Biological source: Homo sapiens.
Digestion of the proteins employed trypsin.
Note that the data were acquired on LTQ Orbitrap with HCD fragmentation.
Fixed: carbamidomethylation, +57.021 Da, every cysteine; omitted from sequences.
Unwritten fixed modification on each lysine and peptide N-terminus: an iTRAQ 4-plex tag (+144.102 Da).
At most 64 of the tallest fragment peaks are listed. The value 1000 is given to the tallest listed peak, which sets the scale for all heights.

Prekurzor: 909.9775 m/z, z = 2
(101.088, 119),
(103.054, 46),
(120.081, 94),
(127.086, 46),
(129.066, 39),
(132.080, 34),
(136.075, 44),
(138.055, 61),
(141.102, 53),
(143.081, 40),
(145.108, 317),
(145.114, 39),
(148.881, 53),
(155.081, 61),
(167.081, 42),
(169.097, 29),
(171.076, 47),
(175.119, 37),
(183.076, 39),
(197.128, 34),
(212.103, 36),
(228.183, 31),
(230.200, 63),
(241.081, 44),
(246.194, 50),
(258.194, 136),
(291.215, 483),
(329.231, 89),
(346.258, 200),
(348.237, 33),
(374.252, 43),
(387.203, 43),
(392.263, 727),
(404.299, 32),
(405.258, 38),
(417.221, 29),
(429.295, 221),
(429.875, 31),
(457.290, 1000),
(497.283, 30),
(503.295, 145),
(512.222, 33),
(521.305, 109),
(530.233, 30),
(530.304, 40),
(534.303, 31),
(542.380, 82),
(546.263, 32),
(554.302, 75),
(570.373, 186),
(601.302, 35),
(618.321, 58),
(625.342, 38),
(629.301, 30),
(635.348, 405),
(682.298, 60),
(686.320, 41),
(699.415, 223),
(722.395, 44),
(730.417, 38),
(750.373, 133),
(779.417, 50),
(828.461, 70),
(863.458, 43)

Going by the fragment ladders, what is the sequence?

The precursor is at m/z 909.9775, its charge is 2+, and its neutral mass is 1817.940 Da.

Reading from the C-terminal end, the y series starts at water plus a proton (19.018):
y1 291.215: +272.197 = K(+144.10)
y2 392.263: +101.048 = T
y3 521.305: +129.042 = E
y4 635.348: +114.043 = N
y5 750.373: +115.025 = D
y6 863.458: +113.085 = L/I
Beyond the last y ion, up to the whole peptide (MH+): 955.49 = a stretch of undetermined residues

Reading from the N-terminal end, the b series starts at a proton (1.007):
b1 258.194: +257.187 = L/I with the terminal +144.10
b2 329.231: +71.037 = A
b3 457.290: +128.059 = Q
b4 570.373: +113.083 = L/I
b5 699.415: +129.042 = E
b6 828.461: +129.046 = E

The complement of y 863.458 lies 128.04 from b 828.461: Q

Match = IAQLEEQLDNETK, mass (calc.) = 1817.961 Da. These steps cannot tell L from I.

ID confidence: 0.90
Marked peaks:
457.29,b3
392.26,y2
291.22,y1
635.35,y4
145.11,intact tag
699.42,b5
429.30,a3
570.37,b4
503.30,y3-H2O
258.19,b1
750.37,y5
521.31,y3
329.23,b2
542.38,a4
828.46,b6
230.20,a1
618.32,y4-NH3
863.46,y6
374.25,y2-H2O